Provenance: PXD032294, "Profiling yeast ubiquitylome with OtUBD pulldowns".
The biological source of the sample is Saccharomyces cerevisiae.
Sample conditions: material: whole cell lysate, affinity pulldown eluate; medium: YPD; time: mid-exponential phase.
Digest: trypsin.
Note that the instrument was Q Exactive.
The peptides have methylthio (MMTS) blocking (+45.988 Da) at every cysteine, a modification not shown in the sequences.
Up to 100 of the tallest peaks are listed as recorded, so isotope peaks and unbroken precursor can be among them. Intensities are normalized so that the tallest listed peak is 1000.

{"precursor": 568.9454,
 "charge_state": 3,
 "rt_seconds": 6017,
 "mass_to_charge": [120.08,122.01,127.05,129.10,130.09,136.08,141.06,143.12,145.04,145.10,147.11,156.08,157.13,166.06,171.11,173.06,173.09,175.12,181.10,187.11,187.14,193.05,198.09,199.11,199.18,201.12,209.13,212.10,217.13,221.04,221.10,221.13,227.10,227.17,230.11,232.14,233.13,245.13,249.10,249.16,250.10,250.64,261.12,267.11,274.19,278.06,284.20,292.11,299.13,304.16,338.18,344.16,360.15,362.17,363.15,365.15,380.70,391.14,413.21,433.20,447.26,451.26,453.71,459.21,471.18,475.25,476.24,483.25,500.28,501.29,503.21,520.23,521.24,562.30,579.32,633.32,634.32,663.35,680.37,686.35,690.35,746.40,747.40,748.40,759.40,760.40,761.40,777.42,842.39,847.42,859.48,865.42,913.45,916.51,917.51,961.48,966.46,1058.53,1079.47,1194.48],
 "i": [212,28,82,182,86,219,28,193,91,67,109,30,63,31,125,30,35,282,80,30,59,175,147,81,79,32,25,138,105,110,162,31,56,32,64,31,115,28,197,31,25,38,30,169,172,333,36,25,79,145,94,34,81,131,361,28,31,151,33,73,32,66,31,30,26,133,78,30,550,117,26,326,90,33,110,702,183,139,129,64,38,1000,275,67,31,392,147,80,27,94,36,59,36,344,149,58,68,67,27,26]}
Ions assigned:
- imm(Y), 136.08
- b(2), 173.06
- y(1), 175.12
- y(4)²⁺, 250.64
- y(2), 274.19
- y(6)²⁺, 380.70
- y(4)-NH3, 483.25
- y(4), 500.28
- y(4)+i, 501.29
- y(5), 663.35
- y(6), 760.40
- y(6)+i, 761.40
- y(7), 847.42
- y(8), 961.48
- y(9), 1058.53
Peptide call: GDPTYLPNSPYPEVR 99%
PTMs: none | Cleavages seen: 9 of 14 | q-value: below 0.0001 | Protein match: Oligopeptide transporter 1 (OPT1, P40897) | Position in protein: 77-91 | Protein's organism: Saccharomyces cerevisiae